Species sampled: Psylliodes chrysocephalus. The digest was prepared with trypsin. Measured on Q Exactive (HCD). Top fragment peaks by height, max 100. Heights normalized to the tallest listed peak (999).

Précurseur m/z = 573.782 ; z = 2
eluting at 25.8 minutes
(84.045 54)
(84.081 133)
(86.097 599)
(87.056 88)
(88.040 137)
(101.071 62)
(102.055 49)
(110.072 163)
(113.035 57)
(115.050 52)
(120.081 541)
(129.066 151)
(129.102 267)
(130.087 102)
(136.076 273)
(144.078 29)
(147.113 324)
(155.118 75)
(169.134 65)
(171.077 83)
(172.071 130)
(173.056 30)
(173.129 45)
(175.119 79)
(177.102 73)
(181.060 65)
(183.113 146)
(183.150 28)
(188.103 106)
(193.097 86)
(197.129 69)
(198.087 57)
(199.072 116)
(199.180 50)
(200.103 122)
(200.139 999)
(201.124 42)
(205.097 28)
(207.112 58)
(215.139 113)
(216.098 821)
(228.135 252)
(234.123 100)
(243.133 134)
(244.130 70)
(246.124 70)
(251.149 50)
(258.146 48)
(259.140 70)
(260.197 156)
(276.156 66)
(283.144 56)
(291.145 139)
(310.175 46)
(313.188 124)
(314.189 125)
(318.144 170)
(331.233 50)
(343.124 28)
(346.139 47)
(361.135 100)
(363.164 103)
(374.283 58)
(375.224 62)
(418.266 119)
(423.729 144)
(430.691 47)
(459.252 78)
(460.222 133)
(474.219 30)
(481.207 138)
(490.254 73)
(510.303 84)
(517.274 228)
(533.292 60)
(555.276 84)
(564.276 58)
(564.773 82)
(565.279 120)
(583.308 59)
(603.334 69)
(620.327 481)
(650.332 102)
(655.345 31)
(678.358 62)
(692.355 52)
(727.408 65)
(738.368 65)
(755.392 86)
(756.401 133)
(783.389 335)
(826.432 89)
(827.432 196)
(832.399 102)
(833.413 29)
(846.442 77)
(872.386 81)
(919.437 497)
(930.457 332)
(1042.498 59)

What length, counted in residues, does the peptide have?
Length: 10 residues.

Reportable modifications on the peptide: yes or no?
No reportable modification.

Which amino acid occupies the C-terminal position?
It is lysine (K).

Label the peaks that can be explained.
- y1, 147.113
- y2, 276.156
- y3, 375.224
- y4, 490.254
- y5, 603.334
- y7, 832.399
- y8, 919.437
- y8++, 460.222
- b2, 228.135
- y1-H2O, 129.102
- y1-NH3, 130.087
- y2-H2O, 258.146
- a1, 87.056
- a2, 200.139
- parent-NH3++, 565.279
- Imm-E-H2O, 84.045
- Imm-K-NH3, 84.081
- Imm-L/I, 86.097
- Imm-D, 88.040
- Imm-E, 102.055

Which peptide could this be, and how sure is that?
NLSNDLDVEK
Match confidence: 90%
Probable second peptide in the scan: TNFYSDSAIK, 2+, precursor 573.28. Ions: b2 216.098, y2 260.197, y3 331.233, b3 363.164, y4 418.266, y5 533.292, y6 620.327, y7 783.389, y8 930.457